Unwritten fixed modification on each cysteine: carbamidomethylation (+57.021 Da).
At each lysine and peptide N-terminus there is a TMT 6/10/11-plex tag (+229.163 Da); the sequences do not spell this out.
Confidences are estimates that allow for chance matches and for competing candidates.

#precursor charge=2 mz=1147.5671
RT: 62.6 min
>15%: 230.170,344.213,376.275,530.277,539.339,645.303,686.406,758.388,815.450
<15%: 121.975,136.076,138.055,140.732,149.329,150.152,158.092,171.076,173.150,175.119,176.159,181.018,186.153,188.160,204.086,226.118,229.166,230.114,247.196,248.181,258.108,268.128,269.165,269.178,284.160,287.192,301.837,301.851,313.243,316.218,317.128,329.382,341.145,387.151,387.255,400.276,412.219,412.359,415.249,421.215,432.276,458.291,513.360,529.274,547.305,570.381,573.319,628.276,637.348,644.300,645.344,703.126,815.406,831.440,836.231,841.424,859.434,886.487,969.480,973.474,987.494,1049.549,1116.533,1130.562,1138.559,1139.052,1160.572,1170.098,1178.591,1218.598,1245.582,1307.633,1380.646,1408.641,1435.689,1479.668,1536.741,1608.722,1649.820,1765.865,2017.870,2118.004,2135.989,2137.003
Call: NADDITQEEYAEFYK
Certainty: 0.99
Runners-up: none
Calculated monoisotopic mass: 2293.1156 Da; Explained intensity: 75%; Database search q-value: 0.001
What each peak is:
* 376.275 = y1
* 539.339 = y2
* 686.406 = y3
* 815.450 = y4
* 886.487 = y5
* 1049.549 = y6
* 1178.591 = y7
* 1307.633 = y8
* 1435.689 = y9
* 1536.741 = y10
* 1649.820 = y11
* 344.213 = b1
* 415.249 = b2
* 530.277 = b3
* 645.303 = b4
* 758.388 = b5
* 859.434 = b6
* 987.494 = b7
* 1116.533 = b8
* 1245.582 = b9
* 1408.641 = b10
* 1479.668 = b11
* 1608.722 = b12
* 1160.572 = y7-H2O
* 628.276 = b4-NH3
* 841.424 = b6-H2O
* 969.480 = b7-H2O
* 316.218 = a1
* 387.255 = a2
* 831.440 = a6
* 1380.646 = a10
* 1138.559 = prec-H2O++
* 1139.052 = prec-NH3++
* 230.114 = int(TQ)
* 258.108 = int(QE)
* 387.151 = int(QEE)
* 136.076 = Imm-Y
* 230.170 = whole tag

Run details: The biological material was derived from Haliotis discus hannai. Sample details: run type: fraction series; material: cerebral ganglion; time of day: 00:00 (group D) and 12:00 (group L) mixed in TMT set. Cleaved with trypsin. Peptides were fragmented with HCD and the spectra were recorded on LTQ FT.